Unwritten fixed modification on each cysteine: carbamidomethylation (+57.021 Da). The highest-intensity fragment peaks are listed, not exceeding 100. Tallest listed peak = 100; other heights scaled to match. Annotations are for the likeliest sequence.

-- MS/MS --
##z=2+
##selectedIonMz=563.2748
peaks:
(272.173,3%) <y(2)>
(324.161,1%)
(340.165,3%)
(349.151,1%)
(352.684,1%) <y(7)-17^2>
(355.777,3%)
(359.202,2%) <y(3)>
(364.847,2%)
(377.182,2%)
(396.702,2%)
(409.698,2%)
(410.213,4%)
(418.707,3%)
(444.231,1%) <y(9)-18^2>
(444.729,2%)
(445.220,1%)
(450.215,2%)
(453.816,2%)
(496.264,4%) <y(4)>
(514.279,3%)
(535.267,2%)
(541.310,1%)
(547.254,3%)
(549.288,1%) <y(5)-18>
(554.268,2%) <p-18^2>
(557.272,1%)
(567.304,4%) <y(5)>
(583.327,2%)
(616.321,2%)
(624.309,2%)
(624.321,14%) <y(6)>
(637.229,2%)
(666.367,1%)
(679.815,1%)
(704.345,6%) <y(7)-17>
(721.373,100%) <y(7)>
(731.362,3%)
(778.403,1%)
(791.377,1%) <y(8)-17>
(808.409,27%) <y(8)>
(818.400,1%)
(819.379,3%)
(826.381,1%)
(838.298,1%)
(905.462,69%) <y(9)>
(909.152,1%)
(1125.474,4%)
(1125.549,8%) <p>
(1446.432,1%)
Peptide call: GYPSPGAHSPR 99%
Molecular formula: C49H72N16O15; Calculated monoisotopic mass: 1124.5363 Da; Error: -1.1 ppm; Share of listed intensity explained: 78%; Backbone bonds with an ion: 8 of 10; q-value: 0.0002; Precursor neutral mass: 1124.535 Da

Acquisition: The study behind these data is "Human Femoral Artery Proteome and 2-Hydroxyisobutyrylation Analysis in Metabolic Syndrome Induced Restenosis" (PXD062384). Sample source (organism): Homo sapiens. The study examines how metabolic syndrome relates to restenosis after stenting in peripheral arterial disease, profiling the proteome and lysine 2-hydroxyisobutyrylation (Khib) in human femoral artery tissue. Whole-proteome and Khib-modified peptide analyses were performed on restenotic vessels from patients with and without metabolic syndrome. The proteins underwent trypsin digestion. Measured on timsTOF Pro. Note that fragments of known charge are reported as if singly charged.